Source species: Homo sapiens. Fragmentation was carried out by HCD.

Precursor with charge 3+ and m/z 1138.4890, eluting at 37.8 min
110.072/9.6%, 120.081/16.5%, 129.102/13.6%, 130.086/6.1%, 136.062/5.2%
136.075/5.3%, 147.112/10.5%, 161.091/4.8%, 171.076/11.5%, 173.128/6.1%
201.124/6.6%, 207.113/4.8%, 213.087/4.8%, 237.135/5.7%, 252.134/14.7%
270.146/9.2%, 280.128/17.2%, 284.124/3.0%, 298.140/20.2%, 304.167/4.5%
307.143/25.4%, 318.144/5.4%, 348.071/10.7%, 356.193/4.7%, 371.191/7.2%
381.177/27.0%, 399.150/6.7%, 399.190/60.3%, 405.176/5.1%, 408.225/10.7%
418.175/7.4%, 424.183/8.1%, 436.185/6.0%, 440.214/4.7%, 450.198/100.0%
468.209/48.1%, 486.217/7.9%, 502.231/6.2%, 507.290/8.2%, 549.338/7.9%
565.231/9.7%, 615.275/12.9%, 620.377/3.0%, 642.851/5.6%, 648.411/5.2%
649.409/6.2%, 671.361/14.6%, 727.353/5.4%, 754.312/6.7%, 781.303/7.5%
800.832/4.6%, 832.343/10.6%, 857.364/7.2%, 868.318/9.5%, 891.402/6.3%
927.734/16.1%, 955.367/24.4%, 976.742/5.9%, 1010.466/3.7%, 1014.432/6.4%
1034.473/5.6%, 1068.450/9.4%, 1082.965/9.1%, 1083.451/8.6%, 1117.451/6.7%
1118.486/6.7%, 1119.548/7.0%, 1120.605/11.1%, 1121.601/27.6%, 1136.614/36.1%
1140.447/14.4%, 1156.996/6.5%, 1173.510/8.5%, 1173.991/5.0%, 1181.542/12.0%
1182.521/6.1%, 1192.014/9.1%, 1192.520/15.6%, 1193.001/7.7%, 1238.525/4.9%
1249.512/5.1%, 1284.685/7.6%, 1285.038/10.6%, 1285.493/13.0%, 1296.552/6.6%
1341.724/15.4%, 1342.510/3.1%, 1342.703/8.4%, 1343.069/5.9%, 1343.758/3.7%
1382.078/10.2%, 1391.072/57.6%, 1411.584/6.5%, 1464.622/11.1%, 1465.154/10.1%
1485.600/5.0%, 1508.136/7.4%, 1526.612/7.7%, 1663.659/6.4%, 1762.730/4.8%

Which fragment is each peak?
y1+ 147.112, y2+ 307.143, y3+ 436.185, y4+ 565.231, y6+ 781.303, y7+ 868.318, y8+ 955.367, y9+ 1068.450, y10+ 1181.542, y11+ 1296.552, y12+ 1411.584, y13+ 1526.612, y14+ 1663.659, y14++ 832.343, y15+ 1762.730, y17++ 1014.432, y18++ 1082.965, y20++ 1192.014, y22++ 1285.038, y24++ 1391.072, y25++ 1464.622, y26++ 1508.136, b3+ 298.140, b4+ 399.190, b5+ 486.217, b12+ 1249.512, b21++ 1173.510, y1-H2O+ 129.102, y1-NH3+ 130.086, y3-H2O+ 418.175, y24-H2O++ 1382.078, b3-H2O+ 280.128, b4-H2O+ 381.177, b5-H2O+ 468.209, b6-H2O+ 615.275, a2+ 171.076, a3+ 270.146, a4+ 371.191, VT-CO internal 173.128, VT internal 201.124, PD internal 213.087, VH internal 237.135, PDA internal 284.124, PDAD internal 399.150, ADAF internal 405.176, H immonium 110.072, F immonium 120.081, y20++ M+1 1192.520

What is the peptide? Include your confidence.
1. (-17.03)-QSVTSFPDADAFHHQVHDDDLLSSSEEEC(+57.02)K [firm, 99%]

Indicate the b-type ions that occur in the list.
b3, b4, b5, b12 and b21.

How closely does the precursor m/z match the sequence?
The theoretical value, m/z 1138.4881, yields a relative error of +0.8 ppm.

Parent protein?
Emerin (EMD, P50402), residues 119 to 148.